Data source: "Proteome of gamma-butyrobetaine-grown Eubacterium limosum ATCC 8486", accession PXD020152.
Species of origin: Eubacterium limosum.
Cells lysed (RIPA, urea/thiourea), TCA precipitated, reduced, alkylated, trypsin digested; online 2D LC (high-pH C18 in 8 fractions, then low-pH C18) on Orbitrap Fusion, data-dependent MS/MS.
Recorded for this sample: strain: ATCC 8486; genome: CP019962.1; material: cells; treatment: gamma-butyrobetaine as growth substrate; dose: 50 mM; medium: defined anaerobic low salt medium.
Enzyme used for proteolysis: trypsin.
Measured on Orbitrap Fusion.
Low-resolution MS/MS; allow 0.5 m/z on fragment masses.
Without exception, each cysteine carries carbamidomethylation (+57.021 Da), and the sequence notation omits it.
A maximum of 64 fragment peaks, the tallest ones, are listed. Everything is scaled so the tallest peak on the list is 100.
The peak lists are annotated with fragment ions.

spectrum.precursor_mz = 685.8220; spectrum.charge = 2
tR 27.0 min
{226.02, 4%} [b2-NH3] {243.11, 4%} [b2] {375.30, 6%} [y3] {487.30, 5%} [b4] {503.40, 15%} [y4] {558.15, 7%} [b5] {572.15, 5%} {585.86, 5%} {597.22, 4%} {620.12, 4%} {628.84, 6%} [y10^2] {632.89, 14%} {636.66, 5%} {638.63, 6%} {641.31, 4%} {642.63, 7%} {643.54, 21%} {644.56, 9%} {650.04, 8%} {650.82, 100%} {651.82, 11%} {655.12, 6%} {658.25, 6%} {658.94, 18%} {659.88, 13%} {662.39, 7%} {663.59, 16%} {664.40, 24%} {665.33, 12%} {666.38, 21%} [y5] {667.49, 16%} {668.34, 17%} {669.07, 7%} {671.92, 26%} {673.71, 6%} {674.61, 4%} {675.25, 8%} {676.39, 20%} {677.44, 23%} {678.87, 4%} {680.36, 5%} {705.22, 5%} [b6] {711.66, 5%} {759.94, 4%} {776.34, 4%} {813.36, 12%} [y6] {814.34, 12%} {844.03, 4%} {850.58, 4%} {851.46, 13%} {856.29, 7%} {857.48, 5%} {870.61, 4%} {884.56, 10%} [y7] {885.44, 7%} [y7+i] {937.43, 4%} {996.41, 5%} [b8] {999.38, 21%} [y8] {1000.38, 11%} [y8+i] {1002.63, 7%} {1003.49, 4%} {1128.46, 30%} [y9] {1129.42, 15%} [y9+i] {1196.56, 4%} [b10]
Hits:
1. NQEDAFYQTVR (0.99)
Molecular formula: C59H87N17O21; Error: +2.3 ppm; Share of listed intensity explained: 27%; Bonds covered: 9 of 10; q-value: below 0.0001; Observed mass: 1369.629 Da; Order taken from the database: T9-V10